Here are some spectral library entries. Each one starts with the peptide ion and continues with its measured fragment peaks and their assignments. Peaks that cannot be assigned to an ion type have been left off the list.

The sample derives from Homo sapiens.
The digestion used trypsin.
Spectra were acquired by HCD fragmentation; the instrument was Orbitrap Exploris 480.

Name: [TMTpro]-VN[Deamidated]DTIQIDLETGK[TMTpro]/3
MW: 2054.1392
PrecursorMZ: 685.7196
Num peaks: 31
187.144 43 TI-CO internal
197.128 89 TI-H2O internal
201.123 170 ID-CO internal
214.155 54 IQ-CO internal
215.139 52 TI internal
225.123 55 LE-H2O internal
229.118 132 ID internal
242.149 121 IQ internal
243.133 67 LE internal
305.214 236 cleaved tag
357.176 147 QID internal
404.282 234 b1
451.319 550 y1
508.340 666 y2
519.308 161 b2
609.388 701 y3
634.336 279 b3
717.372 252 b4-H2O
720.420 122 y4-H2O
735.383 999 b4
738.430 309 y4
820.471 162 a5
830.455 91 b5-H2O
833.501 48 y5-H2O
848.466 759 b5
851.515 95 y5
948.530 125 y6-H2O
966.540 122 y6
976.525 527 b6
1089.604 48 b7
1204.636 213 b8
Reliability: near certain

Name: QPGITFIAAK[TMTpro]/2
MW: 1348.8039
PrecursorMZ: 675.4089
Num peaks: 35
120.081 136 Imm-F
143.118 603 GI-CO internal
155.081 71 PG internal
171.112 36 GI internal
198.123 41 a2
208.108 297 b2-H2O
209.092 150 b2-NH3
215.139 35 IT internal
221.128 92 TF-CO internal
226.118 71 b2
249.123 113 TF internal
254.149 269 GIT-H2O internal
265.128 84 b3-H2O
266.113 55 b3-NH3
268.165 50 PGI internal
272.160 116 GIT internal
283.140 59 b3
305.214 169 cleaved tag
378.213 123 b4-H2O
379.197 162 b4-NH3
451.319 560 y1
479.256 47 b5-H2O
480.244 326 b5-NH3
516.281 35 PGITF internal
522.356 507 y2
593.393 999 y3
626.328 66 b6-H2O
627.313 33 b6-NH3
666.403 411 parent-H2O^2+
706.477 479 y4
739.414 76 b7-H2O
810.451 56 b8-H2O
853.544 274 y5
954.592 266 y6
1124.698 70 y8
Reliability: near certain